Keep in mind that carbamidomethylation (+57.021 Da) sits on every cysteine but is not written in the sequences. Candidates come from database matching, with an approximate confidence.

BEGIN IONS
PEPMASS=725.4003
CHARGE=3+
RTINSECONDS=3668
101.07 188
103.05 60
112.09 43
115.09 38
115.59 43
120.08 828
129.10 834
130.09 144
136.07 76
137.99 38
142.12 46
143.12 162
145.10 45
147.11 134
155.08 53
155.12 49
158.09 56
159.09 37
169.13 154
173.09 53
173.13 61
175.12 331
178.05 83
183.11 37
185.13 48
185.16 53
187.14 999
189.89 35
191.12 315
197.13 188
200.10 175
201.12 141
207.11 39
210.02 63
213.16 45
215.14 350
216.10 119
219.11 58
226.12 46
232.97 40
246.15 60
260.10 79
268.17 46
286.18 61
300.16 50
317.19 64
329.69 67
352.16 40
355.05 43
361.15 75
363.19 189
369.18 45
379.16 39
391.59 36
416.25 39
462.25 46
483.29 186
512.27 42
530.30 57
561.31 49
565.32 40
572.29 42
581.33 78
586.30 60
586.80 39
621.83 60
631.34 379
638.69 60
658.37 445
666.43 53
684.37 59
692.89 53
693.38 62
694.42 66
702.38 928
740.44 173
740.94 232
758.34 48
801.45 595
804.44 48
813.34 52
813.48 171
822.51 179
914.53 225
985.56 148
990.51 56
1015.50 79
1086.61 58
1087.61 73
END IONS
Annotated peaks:
a2	187.14
y7	702.38
imm F	120.08
y8	801.45
y6	631.34
b2	215.14
y1	175.12
y9	914.53
b2-18	197.13
imm Q	101.07
int(AQ)	200.10
y10	985.56
int(VT)	201.12
int(TN)	216.10
y11 iso1	1087.61
y3	317.19
int(VT-28)	173.13
b3	286.18
b12-18(2+)	621.83
y2	246.15
b11-18(2+)	586.30
y7-18	684.37
y11	1086.61
y5	530.30
y1-17	158.09
int(TA-18)	155.08
int(LV-28)	185.16
int(TA)	173.09
y3-17	300.16
b5	561.31
b7	804.44
int(LA)	185.13
b3-18	268.17
int(TA-28)	145.10
int(LV)	213.16
imm R-17	112.09
y4	416.25
b11-17(2+)	586.80
int(VT-18)	183.11
Call: TLAQFKDGQVTALVATNVAAR
Match probability: 99%
Could also be: none
Elemental formula: C95H160N28O30 | Mass error: -3.0 ppm | Bond coverage: 15 of 20 | Protein: DEAD-box RNA helicase (SCO3732, Q9L0X2) | Residues the ladder does not order: T1-L2, Q4-F5, K6-D7, G8-V10

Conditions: In terms of species, the sample is from Streptomyces coelicolor A3(2). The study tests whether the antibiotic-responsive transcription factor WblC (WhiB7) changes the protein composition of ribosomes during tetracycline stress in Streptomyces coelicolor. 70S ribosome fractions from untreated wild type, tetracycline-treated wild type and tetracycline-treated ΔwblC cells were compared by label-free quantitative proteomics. Experimental condition: strain: A3(2); material: 70S ribosome fraction; genotype: wild type; treatment: untreated. Peptides were produced with trypsin as the protease. Spectra were recorded on Q Exactive using HCD fragmentation.